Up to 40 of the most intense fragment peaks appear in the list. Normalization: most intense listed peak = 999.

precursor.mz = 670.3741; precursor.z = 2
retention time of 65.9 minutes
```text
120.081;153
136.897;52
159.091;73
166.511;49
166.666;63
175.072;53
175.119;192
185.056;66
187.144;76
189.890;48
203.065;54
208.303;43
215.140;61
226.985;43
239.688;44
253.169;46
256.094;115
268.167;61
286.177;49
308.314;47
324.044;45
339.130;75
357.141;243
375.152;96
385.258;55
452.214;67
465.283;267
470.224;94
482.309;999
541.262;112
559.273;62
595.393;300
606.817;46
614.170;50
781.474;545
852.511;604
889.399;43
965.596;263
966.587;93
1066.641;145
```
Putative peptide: N[+0.9840]SATLAWLPPLR (very high)
PTMs: deamidation on N1 | Elemental formula: C62H98N16O17 | Calculated mass: 1338.7296 Da | Matched intensity: 82% | Bond coverage: 9 of 11 | Measured neutral mass: 1338.734 Da | Residues whose order the peaks leave open: N1-S2, P10-L11
Assignments:
175.12: y1+ +R
385.26: y3+ +PL
482.31: y4+ +P
595.39: y5+ +L
781.47: y6+ +W
852.51: y7+ +A
965.60: y8+ +L
1066.64: y9+ +T
203.07: b2+ +N[+0.9840]S
375.15: b4+ +AT
559.27: b6+ +LA
465.28: y4-NH3+
185.06: b2-H2O+
256.09: b3-H2O+
357.14: b4-H2O+
470.22: b5-H2O+
541.26: b6-H2O+
175.07: a2+
187.14: TL-CO internal
215.14: TL internal
268.17: ATL-H2O internal
286.18: ATL internal
159.09: W immonium

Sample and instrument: The material is from Homo sapiens. Experimental condition: clinical group: histologically normal; time: adult; material: heart; extract: SDS-PAGE gel protein fractionation; method: gel fractionation, LTQ Orbitrap Velos; fraction: 20. Proteolysis: trypsin. Precursors were fragmented using HCD.